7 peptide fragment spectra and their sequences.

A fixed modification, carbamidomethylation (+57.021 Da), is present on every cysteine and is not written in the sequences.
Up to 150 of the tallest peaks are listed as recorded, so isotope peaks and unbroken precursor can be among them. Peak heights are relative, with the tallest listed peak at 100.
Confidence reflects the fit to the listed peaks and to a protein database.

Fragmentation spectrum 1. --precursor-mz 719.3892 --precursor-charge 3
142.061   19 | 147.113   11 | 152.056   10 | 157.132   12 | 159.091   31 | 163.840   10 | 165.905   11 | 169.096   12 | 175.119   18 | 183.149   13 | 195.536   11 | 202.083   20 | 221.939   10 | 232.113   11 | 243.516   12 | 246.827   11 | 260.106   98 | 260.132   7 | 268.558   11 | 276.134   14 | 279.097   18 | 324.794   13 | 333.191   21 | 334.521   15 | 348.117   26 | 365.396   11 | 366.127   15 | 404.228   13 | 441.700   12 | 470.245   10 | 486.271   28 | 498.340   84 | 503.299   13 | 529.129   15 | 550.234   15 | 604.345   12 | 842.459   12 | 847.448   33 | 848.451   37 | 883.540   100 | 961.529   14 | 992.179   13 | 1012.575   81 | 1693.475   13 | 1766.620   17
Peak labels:
m/z 175.119: y1
m/z 498.340: y4
m/z 883.540: y8
m/z 1012.575: y9
m/z 260.106: b2
m/z 470.245: b4
m/z 604.345: y11-H2O 2+
m/z 232.113: a2
m/z 202.083: int(SN)
m/z 276.134: int(FQ)
m/z 486.271: int(PIFQ)
Best match: VCPIFQVSNVEGTNLPLLR [90%]
Modified residues: only the fixed ones
Explained intensity: 48%
Cleavages seen: 6 of 18
Neutral mass: 2155.146 Da

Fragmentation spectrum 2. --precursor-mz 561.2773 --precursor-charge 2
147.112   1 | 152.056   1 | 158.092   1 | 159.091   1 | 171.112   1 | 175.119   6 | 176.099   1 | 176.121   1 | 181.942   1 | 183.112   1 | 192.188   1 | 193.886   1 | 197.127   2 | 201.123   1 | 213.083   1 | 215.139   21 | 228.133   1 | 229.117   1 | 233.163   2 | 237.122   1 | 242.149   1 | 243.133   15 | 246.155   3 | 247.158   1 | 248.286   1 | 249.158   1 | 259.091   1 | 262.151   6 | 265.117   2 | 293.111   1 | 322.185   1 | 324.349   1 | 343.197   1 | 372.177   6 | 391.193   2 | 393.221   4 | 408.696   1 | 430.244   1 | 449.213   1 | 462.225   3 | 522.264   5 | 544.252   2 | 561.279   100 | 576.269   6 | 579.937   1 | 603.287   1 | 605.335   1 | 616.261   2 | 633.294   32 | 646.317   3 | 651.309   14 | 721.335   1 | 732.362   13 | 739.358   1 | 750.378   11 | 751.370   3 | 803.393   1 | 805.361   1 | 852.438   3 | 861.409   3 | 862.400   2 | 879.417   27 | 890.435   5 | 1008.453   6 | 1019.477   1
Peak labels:
m/z 175.119: y1
m/z 322.185: y2
m/z 393.221: y3
m/z 522.264: y4
m/z 651.309: y5
m/z 750.378: y6
m/z 879.417: y7
m/z 1008.453: y8
m/z 243.133: b2
m/z 372.177: b3
m/z 158.092: y1-NH3
m/z 633.294: y5-H2O
m/z 732.362: y6-H2O
m/z 861.409: y7-H2O
m/z 862.400: y7-NH3
m/z 215.139: a2
m/z 561.279: p 2+
m/z 201.123: int(EV-CO)
m/z 229.117: int(EV)
m/z 259.091: int(EE)
m/z 176.121: y1 13C
Best match: LEEVEEAFR [99%]
Modified residues: none
Explained intensity: 80%
Cleavages seen: 8 of 8
Neutral mass: 1120.540 Da

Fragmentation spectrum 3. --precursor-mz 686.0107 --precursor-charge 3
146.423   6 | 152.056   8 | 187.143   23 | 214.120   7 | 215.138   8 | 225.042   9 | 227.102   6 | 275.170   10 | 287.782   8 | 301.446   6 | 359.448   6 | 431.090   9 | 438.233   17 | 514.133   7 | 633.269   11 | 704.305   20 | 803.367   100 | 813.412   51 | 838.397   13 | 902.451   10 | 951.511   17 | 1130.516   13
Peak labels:
m/z 275.170: y3
m/z 438.233: y4
m/z 813.412: y7
m/z 633.269: b5
m/z 704.305: b6
m/z 803.367: b7
m/z 902.451: b8
m/z 1130.516: b10
Best match: RETMDAVVNNIFDLYAGK [90%]
Modified residues: none
Explained intensity: 64%
Cleavages seen: 8 of 17
Neutral mass: 2055.010 Da

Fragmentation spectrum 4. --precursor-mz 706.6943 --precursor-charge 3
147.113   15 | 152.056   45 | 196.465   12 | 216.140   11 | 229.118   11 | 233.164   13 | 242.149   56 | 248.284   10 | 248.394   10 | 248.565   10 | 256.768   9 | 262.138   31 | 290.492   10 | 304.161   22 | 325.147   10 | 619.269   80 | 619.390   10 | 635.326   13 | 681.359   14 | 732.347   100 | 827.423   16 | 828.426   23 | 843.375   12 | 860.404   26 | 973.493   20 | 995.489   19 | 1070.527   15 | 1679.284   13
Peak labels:
m/z 304.161: y2
m/z 619.269: y5
m/z 732.347: y6
m/z 860.404: y7
m/z 973.493: y8
m/z 242.149: b2
m/z 843.375: y7-NH3
Best match: IQLEQEQYLLQLAEDER [90%]
Modified residues: none
Explained intensity: 50%
Cleavages seen: 6 of 16
Neutral mass: 2117.061 Da

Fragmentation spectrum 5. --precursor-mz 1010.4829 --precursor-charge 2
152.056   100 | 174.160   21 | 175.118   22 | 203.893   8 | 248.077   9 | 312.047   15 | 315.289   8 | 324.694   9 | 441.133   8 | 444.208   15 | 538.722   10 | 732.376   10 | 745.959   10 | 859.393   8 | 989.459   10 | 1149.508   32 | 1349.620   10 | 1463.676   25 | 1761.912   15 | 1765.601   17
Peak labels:
m/z 175.118: y1
m/z 732.376: y7
m/z 1149.508: y10
m/z 1349.620: y12
m/z 1463.676: y13
m/z 444.208: b5
Best match: ISGADINSICQEAGMQAVR [90%]
Modified residues: only the fixed ones
Explained intensity: 32%
Cleavages seen: 6 of 18
Neutral mass: 2018.951 Da

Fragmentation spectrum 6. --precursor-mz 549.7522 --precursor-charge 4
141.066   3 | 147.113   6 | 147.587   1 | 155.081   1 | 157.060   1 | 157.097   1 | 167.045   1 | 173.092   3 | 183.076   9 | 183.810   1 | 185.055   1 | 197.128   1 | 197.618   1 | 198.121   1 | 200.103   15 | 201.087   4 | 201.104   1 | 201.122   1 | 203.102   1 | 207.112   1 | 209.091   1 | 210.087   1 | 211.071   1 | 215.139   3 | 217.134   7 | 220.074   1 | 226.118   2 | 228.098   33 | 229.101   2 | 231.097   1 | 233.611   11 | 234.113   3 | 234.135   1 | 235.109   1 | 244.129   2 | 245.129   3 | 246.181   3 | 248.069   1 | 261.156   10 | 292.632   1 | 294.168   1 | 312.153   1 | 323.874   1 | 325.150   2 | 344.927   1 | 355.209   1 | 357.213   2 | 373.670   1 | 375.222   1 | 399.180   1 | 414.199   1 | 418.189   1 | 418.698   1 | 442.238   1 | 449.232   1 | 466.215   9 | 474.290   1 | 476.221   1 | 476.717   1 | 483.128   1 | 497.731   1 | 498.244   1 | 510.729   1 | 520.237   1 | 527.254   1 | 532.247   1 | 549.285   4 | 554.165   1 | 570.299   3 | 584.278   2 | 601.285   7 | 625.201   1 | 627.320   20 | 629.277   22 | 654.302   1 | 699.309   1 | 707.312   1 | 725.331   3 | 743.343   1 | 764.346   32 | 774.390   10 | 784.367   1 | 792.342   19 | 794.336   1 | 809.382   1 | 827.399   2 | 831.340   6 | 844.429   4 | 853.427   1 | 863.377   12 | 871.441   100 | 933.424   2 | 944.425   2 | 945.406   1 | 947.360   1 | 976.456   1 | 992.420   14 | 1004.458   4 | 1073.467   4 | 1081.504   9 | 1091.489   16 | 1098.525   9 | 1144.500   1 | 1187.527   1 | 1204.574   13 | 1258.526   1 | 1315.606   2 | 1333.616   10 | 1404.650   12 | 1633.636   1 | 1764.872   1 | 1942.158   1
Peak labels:
m/z 147.113: y1
m/z 261.156: y2
m/z 844.429: y7
m/z 1004.458: y8
m/z 1091.489: y9
m/z 1204.574: y10
m/z 1333.616: y11
m/z 1404.650: y12
m/z 784.367: y13 2+
m/z 294.168: b2
m/z 147.587: b2 2+
m/z 466.215: b4
m/z 233.611: b4 2+
m/z 629.277: b5
m/z 792.342: b6
m/z 863.377: b7
m/z 992.420: b8
m/z 244.129: y2-NH3
m/z 827.399: y7-NH3
m/z 414.199: y7-NH3 2+
m/z 1315.606: y11-H2O
m/z 601.285: a5
m/z 764.346: a6
m/z 584.278: int(PRQSD)
m/z 234.113: b4 2+ 13C
Best match: HRGDYYAEISCPRQSDNK [99%]
Modified residues: only the fixed ones
Explained intensity: 41%
Cleavages seen: 11 of 17
Neutral mass: 2194.980 Da

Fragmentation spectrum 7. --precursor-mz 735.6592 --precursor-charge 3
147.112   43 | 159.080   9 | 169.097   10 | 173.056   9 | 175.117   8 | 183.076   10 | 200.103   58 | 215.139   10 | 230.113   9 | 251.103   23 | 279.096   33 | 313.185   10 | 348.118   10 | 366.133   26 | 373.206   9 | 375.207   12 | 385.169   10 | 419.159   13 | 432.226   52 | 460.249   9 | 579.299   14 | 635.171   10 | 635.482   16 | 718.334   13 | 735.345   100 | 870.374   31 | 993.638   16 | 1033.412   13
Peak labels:
m/z 147.112: y1
m/z 375.207: y3
m/z 432.226: y4
m/z 579.299: y5
m/z 870.374: y7
m/z 1033.412: y8
m/z 200.103: b2
m/z 313.185: b3
m/z 183.076: b2-NH3
m/z 173.056: int(GD)
Best match: AQISTEELGDQYCMFGPMK [90%]
Modified residues: only the fixed ones
Explained intensity: 43%
Cleavages seen: 8 of 18
Neutral mass: 2203.956 Da

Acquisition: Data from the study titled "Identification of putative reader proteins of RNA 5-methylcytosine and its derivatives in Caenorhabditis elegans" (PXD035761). Organism(s): Caenorhabditis elegans. RNA pulldown study to find proteins that read 5-methylcytosine (m5C) and its oxidised derivatives (hm5C, hm5Cm, f5C) in C. elegans. Biotinylated RNA baits carrying modified cytosines in single-strand, double-strand and loop contexts were incubated with whole-worm lysates from gravid adults, with beads-only and unmodified-C baits as controls, in biological triplicate. Whole-worm lysate pulldown with biotinylated modified RNA baits; TCEP reduction, iodoacetamide alkylation, Lys-C/trypsin digestion, C18 desalting; nano RP-LC (50 cm EASY-Spray C18, 4 h gradient) on Q Exactive, DDA top-15 HCD; MaxQuant, iBAQ. Cleavage enzyme: trypsin. The measurements were made on Q Exactive. The peak lists were processed by MaxQuant, which moves fragments of known charge to their 1+ m/z.